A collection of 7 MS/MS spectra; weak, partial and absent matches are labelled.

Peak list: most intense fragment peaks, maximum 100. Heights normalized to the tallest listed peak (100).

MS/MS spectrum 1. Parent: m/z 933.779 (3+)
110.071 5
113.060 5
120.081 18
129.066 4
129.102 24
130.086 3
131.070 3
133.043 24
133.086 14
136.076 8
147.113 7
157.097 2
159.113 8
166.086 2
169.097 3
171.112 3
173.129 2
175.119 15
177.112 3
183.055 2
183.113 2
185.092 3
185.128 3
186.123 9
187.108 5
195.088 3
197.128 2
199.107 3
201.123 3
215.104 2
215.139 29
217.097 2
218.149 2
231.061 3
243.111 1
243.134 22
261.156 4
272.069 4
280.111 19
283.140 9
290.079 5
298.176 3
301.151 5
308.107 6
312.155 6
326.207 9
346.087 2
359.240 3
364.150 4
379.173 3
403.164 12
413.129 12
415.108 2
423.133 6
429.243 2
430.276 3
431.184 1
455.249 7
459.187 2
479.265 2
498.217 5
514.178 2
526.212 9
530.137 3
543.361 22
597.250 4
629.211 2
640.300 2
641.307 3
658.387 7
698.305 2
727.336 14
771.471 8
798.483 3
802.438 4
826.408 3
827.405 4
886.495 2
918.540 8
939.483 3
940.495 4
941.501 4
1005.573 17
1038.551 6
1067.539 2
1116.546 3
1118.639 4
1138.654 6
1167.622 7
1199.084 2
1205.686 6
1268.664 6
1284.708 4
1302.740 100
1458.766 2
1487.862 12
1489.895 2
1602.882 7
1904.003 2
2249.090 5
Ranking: {"LEC[Carbamidomethyl]FDDDDSVDGKPSLSFLDLAAIR isolated at M+1": "99%"}
Bond coverage: 17 of 24
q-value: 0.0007
Peaks accounted for: y12 = 1302.740, a2 = 215.139, immonium C(cam) = 133.043, b2 = 243.134, y5 = 543.361, int. C[Carbamidomethyl]F-CO = 280.111, immonium F = 120.081, y9 = 1005.573, y1 = 175.119, y14 = 1487.862, b3 = 403.164, int. GK = 186.123, y7 = 771.471, y8 = 918.540, int. SV-CO = 159.113, y15 = 1602.882, y6 = 658.387, int. C[Carbamidomethyl]F = 308.107, y11 = 1205.686, int. C[Carbamidomethyl]FD = 423.133, int. DGK = 301.151, y21 = 2249.090, int. EC[Carbamidomethyl] = 290.079, int. SV = 187.108, int. EC[Carbamidomethyl]-H2O = 272.069, y4 = 430.276, int. PS = 185.092, y3 = 359.240, int. DD = 231.061, int. SV-H2O = 169.097, int. SL = 201.123, int. PSL = 298.176, int. LA = 185.128, int. DDD = 346.087, int. SL-H2O = 183.113, int. PS-CO = 157.097, int. SL-CO = 173.129, y20^2 = 1067.539, int. VD = 215.104, y18 = 1904.003

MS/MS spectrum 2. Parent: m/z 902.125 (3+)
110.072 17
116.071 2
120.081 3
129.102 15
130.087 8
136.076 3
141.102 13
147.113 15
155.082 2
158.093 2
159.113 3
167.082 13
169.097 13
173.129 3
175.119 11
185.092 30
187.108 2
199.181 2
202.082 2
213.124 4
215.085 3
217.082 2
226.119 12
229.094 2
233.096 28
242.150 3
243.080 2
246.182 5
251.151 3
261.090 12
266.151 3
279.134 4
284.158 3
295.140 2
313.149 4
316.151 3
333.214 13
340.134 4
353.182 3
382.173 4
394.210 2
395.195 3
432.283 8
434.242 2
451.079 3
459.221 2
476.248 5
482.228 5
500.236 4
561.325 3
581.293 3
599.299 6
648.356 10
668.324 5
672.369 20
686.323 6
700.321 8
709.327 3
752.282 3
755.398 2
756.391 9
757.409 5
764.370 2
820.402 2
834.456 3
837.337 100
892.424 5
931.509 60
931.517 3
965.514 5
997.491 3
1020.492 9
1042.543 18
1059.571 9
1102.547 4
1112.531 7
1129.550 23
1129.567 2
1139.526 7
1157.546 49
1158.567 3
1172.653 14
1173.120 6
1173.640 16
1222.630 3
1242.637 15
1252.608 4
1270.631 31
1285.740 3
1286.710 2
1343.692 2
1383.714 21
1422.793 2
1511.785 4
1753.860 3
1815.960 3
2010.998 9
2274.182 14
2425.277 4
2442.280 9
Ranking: {"EMPAGSSINHQQHIIQPSVSEVSVK isolated at M+2": "99%"}
Bond coverage: 17 of 24
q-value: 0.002
Peaks accounted for: y9 = 931.509, a2 = 233.096, y10-NH3 = 1042.543, immonium H = 110.072, y1-H2O = 129.102, y1 = 147.113, y21 = 2274.182, y11 = 1172.653, y3 = 333.214, int. PAG = 226.119, b2 = 261.090, y6 = 648.356, y23 = 2442.280, y10 = 1059.571, b13-H2O^2 = 700.321, y4 = 432.283, y1-NH3 = 130.087, y22^2 = 1173.120, y2 = 246.182, y17^2 = 965.514, int. PSVSE = 500.236, int. QPS = 313.149, b3-H2O = 340.134, int. PSV = 284.158, y16 = 1815.960, y8 = 834.456, int. VSE = 316.151, y5 = 561.325, int. PSV-H2O = 266.151, b16-H2O = 1753.860, y12 = 1285.740, y13 = 1422.793, int. QPS-H2O = 295.140, b2-H2O = 243.080

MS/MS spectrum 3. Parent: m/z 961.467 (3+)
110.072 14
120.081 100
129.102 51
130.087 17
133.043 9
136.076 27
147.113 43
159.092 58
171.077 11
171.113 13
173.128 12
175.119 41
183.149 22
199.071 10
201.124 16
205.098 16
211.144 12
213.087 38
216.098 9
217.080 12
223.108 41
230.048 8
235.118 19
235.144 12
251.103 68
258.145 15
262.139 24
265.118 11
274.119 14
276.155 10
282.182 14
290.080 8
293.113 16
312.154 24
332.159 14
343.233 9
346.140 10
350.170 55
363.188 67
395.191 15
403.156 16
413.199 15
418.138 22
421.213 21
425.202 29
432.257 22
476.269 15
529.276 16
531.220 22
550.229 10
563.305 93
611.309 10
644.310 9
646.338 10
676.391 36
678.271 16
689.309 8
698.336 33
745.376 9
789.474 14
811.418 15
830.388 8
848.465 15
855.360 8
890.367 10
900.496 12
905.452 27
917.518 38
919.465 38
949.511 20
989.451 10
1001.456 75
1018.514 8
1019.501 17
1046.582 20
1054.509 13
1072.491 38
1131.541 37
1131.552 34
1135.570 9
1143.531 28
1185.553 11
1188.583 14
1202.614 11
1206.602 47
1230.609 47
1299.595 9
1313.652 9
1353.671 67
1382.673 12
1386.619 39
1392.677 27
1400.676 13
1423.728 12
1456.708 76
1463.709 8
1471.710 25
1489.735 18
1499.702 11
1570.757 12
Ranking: {"KLPHANEEPDVTSAWC[Carbamidomethyl]EQLISISEK isolated at M+1": "90%"}
Bond coverage: 15 of 24
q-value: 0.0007
Peaks accounted for: y5 = 563.305, y3 = 363.188, immonium W = 159.092, y1-H2O = 129.102, y10 = 1206.602, b11 = 1230.609, y1 = 147.113, y8 = 917.518, b8 = 919.465, b10 = 1131.541, y6 = 676.391, y11 = 1392.677, b14-H2O = 1471.710, int. PDV = 312.154, int. C[Carbamidomethyl]EQ = 418.138, int. C[Carbamidomethyl]EQL = 531.220, y9 = 1046.582, b14 = 1489.735, y1-NH3 = 130.087, y4 = 476.269, y2-H2O = 258.145, y7 = 789.474, y10-H2O = 1188.583, immonium H = 110.072, b13-H2O = 1400.676, y8-NH3 = 900.496, a11 = 1202.614, y2 = 276.155, b12-H2O = 1313.652, b14^2 = 745.376, immonium C(cam) = 133.043, y12 = 1463.709

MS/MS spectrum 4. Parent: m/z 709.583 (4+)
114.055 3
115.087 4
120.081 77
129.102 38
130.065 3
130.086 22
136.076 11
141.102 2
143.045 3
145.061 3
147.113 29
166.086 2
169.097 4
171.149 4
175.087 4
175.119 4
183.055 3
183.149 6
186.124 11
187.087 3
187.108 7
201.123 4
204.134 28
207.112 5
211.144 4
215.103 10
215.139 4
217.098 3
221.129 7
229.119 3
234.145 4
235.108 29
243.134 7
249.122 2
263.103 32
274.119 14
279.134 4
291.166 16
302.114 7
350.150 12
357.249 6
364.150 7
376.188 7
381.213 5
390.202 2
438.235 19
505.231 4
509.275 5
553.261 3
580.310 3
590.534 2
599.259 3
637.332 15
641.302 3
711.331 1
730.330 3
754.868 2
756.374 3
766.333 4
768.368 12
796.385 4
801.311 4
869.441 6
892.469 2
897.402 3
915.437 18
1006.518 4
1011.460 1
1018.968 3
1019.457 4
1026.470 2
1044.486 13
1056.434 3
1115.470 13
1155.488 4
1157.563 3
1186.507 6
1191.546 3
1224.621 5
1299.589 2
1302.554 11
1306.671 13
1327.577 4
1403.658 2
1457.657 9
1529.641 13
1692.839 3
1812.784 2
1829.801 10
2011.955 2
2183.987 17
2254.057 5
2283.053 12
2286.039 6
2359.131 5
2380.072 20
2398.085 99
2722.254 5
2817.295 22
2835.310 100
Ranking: {"ATFDLNS[Phospho]INSALSDSGRPISGVDFSGK": "50%", "AT[Phospho]FDLNSINSALSDSGRPISGVDFSGK": "30%", "ATFDLNSINS[Phospho]ALSDSGRPISGVDFSGK": "5%"}
Peaks accounted for (first sequence): p = 2835.310, b23 = 2398.085, immonium F = 120.081, y1-H2O = 129.102, int. FD = 263.103, int. FS = 235.108, y1 = 147.113, y2 = 204.134, y1-NH3 = 130.086, b23-H2O = 2380.072, y4 = 438.235, b21 = 2183.987, y3 = 291.166, b14 = 1529.641, y13 = 1306.671, b22 = 2283.053, y2-H2O = 186.124, b17 = 1829.801, int. VD = 215.103, int. TF-CO = 221.129, int. TFD = 364.150, y2-NH3 = 187.108, int. FDL = 376.188, int. PI-CO = 183.149, int. FS-CO = 207.112, y10 = 1006.518, y8 = 796.385, int. PI = 211.144, int. LS = 201.123, b12 = 1327.577, b9 = 1056.434, int. DL = 229.119, y5 = 553.261, int. SG = 145.061, int. FS-H2O = 217.098, y17 = 1692.839, y15^2 = 754.868, a12 = 1299.589, b17-NH3 = 1812.784, int. TF = 249.122, b19-H2O^2 = 1011.460

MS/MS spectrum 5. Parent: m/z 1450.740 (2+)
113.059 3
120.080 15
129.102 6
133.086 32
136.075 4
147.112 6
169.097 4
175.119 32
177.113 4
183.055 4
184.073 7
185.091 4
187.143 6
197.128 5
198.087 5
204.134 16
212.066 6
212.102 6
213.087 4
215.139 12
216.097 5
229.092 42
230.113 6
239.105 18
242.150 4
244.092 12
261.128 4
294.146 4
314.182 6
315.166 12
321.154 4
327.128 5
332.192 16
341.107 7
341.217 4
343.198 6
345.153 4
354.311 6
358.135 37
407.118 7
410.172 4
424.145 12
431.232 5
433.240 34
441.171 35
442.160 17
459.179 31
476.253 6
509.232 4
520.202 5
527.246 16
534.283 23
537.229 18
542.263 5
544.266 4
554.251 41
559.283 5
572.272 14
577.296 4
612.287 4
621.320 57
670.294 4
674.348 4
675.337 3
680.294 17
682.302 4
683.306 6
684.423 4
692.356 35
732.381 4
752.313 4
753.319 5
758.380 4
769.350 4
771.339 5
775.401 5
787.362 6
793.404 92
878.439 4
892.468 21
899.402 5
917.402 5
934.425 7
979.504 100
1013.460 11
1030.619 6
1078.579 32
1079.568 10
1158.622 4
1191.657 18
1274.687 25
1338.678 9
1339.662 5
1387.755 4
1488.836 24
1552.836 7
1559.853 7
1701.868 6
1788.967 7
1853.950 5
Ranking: {"NNETLQSFLTQATIM[Oxidation]IVSVTASTTQGK isolated at M+1": "95%"}
Bond coverage: 20 of 26
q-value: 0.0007
Peaks accounted for: y10 = 979.504, y8 = 793.404, y6 = 621.320, b2 = 229.092, b5-H2O = 554.251, b3 = 358.135, y7 = 692.356, b4-H2O = 441.171, y4 = 433.240, y11 = 1078.579, b4 = 459.179, y13-CH4SO = 1274.687, y5 = 534.283, y9 = 892.468, y12 = 1191.657, b4-NH3 = 442.160, y2 = 204.134, y3 = 332.192, immonium F = 120.080, b5 = 572.272, y3-NH3 = 315.166, int. TL = 215.139, int. NE = 244.092, y13 = 1338.678, b3-NH3 = 341.107, y18-CH4SO = 1788.967, y16-CH4SO = 1559.853, y15 = 1552.836, b8 = 934.425, y1 = 147.112, y1-H2O = 129.102, b2-NH3 = 212.066, int. TQ = 230.113, b7 = 787.362, b6-NH3 = 683.306, int. TL-CO = 187.143, y3-H2O = 314.182, int. TLQ = 343.198, int. LQSF = 476.253, int. TQ-H2O = 212.102, int. QS = 216.097, int. TL-H2O = 197.128, b8-NH3 = 917.402, y8-H2O = 775.401, int. QS-H2O = 198.087, int. LQ = 242.150, b7-H2O = 769.350, int. IM[Oxidation] = 261.128, y7-H2O = 674.348, y7-NH3 = 675.337

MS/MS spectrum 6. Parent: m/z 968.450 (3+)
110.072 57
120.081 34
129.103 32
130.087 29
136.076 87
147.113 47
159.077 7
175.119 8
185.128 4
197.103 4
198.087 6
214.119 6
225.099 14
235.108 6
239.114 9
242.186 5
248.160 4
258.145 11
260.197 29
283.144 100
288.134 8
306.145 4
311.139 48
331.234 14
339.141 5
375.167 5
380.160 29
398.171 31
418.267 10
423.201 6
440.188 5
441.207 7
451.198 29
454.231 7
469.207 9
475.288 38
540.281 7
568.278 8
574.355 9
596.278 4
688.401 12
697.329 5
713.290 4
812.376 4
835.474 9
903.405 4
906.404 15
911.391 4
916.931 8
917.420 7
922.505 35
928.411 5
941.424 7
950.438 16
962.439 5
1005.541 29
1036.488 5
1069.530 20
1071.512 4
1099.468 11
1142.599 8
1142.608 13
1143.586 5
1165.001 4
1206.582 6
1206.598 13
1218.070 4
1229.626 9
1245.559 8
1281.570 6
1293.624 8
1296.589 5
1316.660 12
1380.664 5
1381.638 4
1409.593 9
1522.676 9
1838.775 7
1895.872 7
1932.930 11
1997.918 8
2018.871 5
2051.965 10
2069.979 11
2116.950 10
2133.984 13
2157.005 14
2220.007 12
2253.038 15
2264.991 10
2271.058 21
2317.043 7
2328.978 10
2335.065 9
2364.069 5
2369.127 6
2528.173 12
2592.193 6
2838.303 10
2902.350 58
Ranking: {"YFSAVNSHTSGEELSSHM[Oxidation]SFNVGSALK isolated at M+1": "99%"}
Bond coverage: 21 of 26
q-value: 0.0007
Peaks accounted for: a2 = 283.144, immonium Y = 136.076, p = 2902.350, immonium H = 110.072, b2 = 311.139, y1 = 147.113, y5 = 475.288, y9 = 922.505, immonium F = 120.081, y1-H2O = 129.103, b3 = 398.171, b4-H2O = 451.198, y1-NH3 = 130.087, b3-H2O = 380.160, y10-CH4SO = 1005.541, y2 = 260.197, y22-CH4SO = 2271.058, y10 = 1069.530, b8 = 906.404, int. SH = 225.099, y3 = 331.234, y20 = 2133.984, y11 = 1206.598, y13-CH4SO = 1316.660, y7 = 688.401, y20-CH4SO = 2069.979, y19-CH4SO = 1932.930, int. SAV = 258.145, b20-NH3^2 = 1099.468, y20-NH3 = 2116.950, b21-CH4SO = 2264.991, b21 = 2328.978, y4 = 418.267, y12-CH4SO = 1229.626, y8 = 835.474, y6 = 574.355, y22 = 2335.065, b14 = 1522.676, b4 = 469.207, b13 = 1409.593, int. HT = 239.114, y11-CH4SO = 1142.599, b5 = 568.278, y12 = 1293.624, int. FSA-H2O = 288.134, y22-H2O = 2317.043, y18 = 1895.872, b17^2 = 917.420, int. SA = 159.077, a5 = 540.281, y25 = 2592.193, int. FS = 235.108, int. VN = 214.119, y13 = 1380.664, int. NSH = 339.141, int. NSHT = 440.188, y2-H2O = 242.186, p-NH3^3 = 962.439, y25^2 = 1296.589, int. AL = 185.128, int. FSA = 306.145, b21^2 = 1165.001, int. SH-CO = 197.103

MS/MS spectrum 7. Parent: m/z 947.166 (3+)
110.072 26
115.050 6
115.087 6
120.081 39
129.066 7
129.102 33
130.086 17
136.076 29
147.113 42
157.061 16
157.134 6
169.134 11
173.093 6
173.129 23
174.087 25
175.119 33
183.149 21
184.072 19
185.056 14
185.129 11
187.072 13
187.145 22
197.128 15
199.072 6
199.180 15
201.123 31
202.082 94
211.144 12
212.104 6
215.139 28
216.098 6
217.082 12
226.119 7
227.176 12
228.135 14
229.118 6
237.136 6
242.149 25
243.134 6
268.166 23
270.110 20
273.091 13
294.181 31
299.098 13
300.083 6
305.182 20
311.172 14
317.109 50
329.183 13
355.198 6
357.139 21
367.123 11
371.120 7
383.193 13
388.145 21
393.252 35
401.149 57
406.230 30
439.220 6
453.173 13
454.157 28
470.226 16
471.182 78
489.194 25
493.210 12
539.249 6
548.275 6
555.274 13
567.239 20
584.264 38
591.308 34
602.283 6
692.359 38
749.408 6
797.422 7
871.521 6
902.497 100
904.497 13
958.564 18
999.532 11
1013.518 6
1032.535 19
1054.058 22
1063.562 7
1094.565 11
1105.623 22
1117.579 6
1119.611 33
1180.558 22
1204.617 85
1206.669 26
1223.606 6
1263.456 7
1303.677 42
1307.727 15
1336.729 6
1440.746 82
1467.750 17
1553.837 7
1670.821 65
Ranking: {"NSDATIIQSLATALHVSSQPITGQTGTK": "99%"}
Bond coverage: 16 of 27
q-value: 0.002
Peaks accounted for: y9 = 902.497, b2 = 202.082, y12 = 1204.617, y14 = 1440.746, b5-H2O = 471.182, b3 = 317.109, y13 = 1303.677, y1 = 147.113, y7 = 692.359, b6-H2O = 584.264, y6 = 591.308, y1-H2O = 129.102, y22^2 = 1119.611, int. SL = 201.123, y4 = 406.230, int. TI = 215.139, immonium H = 110.072, a2 = 174.087, b5 = 489.194, int. IQ = 242.149, int. SL-CO = 173.129, int. TI-CO = 187.145, y21-H2O^2 = 1054.058, int. PI-CO = 183.149, b4 = 388.145, y3 = 305.182, b2-H2O = 184.072, y1-NH3 = 130.086, int. TI-H2O = 197.128, int. II-CO = 199.180, int. IQS-H2O = 311.172, b2-NH3 = 185.056, b3-H2O = 299.098, int. DA = 187.072, int. IQS = 329.183, int. II = 227.176, int. PI = 211.144, int. LA = 185.129, b4-NH3 = 371.120, y15 = 1553.837, int. QP = 226.119, y10-NH3 = 1013.518, b6 = 602.283, int. AT = 173.093, int. QS = 216.098, int. HV = 237.136, b3-NH3 = 300.083, y11 = 1117.579, int. LA-CO = 157.134

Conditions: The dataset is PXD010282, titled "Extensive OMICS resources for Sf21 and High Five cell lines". Organisms in this study: Spodoptera frugiperda and Trichoplusia ni. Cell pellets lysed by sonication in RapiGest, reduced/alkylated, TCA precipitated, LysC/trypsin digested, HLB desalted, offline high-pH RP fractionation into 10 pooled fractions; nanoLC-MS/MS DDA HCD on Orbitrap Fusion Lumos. The digestion used trypsin. Processing: isotope clusters collapsed and converted to charge 1; other peaks left as measured.